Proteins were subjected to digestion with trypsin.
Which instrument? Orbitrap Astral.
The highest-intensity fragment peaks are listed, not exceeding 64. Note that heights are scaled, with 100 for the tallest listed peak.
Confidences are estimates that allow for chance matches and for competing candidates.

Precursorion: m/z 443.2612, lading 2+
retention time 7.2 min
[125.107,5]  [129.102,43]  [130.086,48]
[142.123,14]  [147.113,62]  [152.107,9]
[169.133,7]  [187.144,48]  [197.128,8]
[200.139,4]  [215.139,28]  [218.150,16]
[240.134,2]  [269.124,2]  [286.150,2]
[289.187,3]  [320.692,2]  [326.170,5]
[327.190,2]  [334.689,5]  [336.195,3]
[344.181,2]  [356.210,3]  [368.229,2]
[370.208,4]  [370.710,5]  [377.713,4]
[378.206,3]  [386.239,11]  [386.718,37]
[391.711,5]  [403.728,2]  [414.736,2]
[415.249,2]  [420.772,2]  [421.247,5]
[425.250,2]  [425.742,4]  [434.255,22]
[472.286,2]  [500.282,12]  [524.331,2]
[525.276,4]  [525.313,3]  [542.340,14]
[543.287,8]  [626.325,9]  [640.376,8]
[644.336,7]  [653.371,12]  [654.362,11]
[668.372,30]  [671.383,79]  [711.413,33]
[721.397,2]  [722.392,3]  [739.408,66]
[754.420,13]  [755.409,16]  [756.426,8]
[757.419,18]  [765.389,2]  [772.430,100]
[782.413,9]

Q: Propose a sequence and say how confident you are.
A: LTERPAAK
Assignment confidence: 99%

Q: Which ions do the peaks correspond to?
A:
- y1, 147.113
- y2, 218.150
- y3, 289.187
- y4, 386.239
- y5, 542.340
- y6, 671.383
- y6(2+), 336.195
- y7, 772.430
- y7(2+), 386.718
- b2, 215.139
- b3, 344.181
- b4, 500.282
- b6, 668.372
- b6(2+), 334.689
- b7, 739.408
- b7(2+), 370.208
- y1-H2O, 129.102
- y1-NH3, 130.086
- y2-H2O, 200.139
- y4-H2O, 368.229
- y5-NH3, 525.313
- y6-H2O, 653.371
- y6-NH3, 654.362
- y6-H2O(2+), 327.190
- y7-H2O, 754.420
- y7-NH3, 755.409
- y7-H2O(2+), 377.713
- y7-NH3(2+), 378.206
- b2-H2O, 197.128
- b3-H2O, 326.170
- b7-H2O, 721.397
- a2, 187.144
- a4, 472.286
- a6, 640.376
- a7, 711.413
- parent-H2O(2+), 434.255
- internal PAA, 240.134
- internal ER, 286.150

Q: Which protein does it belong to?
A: Periplasmic chaperone Spy (spy, Q8XDZ4), residues 146 to 153.

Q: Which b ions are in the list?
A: b2, b3, b4, b6 and b7.

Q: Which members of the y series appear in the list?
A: y1, y2, y3, y4, y5, y6 and y7.